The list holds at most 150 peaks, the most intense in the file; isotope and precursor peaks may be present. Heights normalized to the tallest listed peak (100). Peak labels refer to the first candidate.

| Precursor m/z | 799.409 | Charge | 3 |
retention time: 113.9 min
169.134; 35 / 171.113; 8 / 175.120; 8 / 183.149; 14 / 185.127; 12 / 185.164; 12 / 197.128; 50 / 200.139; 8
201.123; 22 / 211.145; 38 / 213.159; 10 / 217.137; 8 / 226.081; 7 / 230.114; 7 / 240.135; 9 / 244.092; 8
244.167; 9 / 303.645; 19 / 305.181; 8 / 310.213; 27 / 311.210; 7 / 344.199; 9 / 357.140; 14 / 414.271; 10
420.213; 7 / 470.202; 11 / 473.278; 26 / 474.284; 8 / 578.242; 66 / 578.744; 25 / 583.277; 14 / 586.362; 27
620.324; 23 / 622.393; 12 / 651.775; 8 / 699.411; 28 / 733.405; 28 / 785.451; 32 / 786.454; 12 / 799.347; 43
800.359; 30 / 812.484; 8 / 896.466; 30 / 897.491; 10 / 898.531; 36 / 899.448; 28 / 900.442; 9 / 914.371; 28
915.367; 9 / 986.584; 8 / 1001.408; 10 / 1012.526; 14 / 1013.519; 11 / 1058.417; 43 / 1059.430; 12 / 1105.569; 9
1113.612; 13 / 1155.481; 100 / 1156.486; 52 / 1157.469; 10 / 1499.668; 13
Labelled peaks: 305.181: y3; 420.213: y4; 583.277: y5; 914.371: y8; 1001.408: y9; 1058.417: y10; 1155.481: y11; 578.242: y11²⁺; 651.775: y12²⁺; 185.127: b2; 622.393: b6; 785.451: b7; 898.531: b8; 200.139: y2-H2O; 201.123: y2-NH3; 310.213: int PLV; 344.199: int PVF; 357.140: int PGSN(deam); 473.278: int PLVY; 586.362: int PLVYI; 474.284: int PLVY isotope; 578.744: y11²⁺ isotope; 786.454: b7 isotope; 915.367: y8 isotope; 1156.486: y11 isotope
Suggested sequence: IAQPLVYIPVFPGSN(deam)SEYDSAK (confidence 0.95)
Formula: C111H166N24O35 | Calculated monoisotopic mass: 2395.1947 Da | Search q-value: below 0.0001 | Protein: Phosphoribosylformylglycinamidine synthase (IGS65_007835, A0AAX1K1G7) | Residues: 974-995 | Species: Streptococcus mutans | Order not shown by the fragments: I1-A2, Q3-V6, P9-V10, N15-E17, S20-K22

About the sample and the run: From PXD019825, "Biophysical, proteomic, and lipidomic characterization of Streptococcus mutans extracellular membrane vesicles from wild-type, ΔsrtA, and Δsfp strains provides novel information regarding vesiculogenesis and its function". Organism(s): Streptococcus mutans serotype C. Sample conditions: material: cytoplasmic membrane; medium: Terleckyj defined medium; genotype: srtA deletion. The peptides come from proteins digested with trypsin. The experiment used Q Exactive HF as its mass spectrometer.